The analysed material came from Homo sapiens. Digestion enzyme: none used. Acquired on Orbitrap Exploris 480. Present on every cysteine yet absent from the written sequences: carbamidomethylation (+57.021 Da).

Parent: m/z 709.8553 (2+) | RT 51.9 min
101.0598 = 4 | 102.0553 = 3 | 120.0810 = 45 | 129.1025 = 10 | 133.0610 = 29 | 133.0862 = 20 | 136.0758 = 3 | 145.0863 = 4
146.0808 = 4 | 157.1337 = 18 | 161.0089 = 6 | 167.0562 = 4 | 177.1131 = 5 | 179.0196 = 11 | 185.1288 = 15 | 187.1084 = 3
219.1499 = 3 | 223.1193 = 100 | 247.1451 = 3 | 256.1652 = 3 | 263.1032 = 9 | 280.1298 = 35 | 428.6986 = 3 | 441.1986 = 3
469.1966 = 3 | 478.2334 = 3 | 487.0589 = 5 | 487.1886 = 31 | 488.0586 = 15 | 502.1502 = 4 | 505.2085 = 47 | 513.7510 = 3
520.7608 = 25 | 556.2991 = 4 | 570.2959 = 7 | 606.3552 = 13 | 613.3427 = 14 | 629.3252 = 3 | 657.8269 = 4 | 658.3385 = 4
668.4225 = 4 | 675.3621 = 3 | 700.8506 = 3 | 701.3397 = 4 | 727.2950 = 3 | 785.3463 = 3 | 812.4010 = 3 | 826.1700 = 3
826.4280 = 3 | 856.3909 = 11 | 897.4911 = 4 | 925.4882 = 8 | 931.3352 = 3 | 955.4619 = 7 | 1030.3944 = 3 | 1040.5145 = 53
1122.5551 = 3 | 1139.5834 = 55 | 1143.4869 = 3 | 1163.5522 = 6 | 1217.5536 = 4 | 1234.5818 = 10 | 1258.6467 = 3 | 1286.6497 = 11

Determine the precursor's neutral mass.
Computed: 1417.696 Da. Method: (m/z − 1.00728) × 2.

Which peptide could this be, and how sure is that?
ALAGNDRNIDVFN (prob. 99%)

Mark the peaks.
F immonium: 120.08
y1: 133.06
a2: 157.13
b2: 185.13
internal VF-CO: 219.15
internal VF: 247.15
b3: 256.17
y2-NH3: 263.10
y2: 280.13
b10++: 520.76
b11++: 570.30
parent-H2O++: 700.85
parent-NH3++: 701.34
b8: 812.40
a9: 897.49
b9: 925.49
b10: 1040.51
b11-NH3: 1122.56
b11: 1139.58
y10: 1163.55
y11-NH3: 1217.55
y11: 1234.58
b12: 1286.65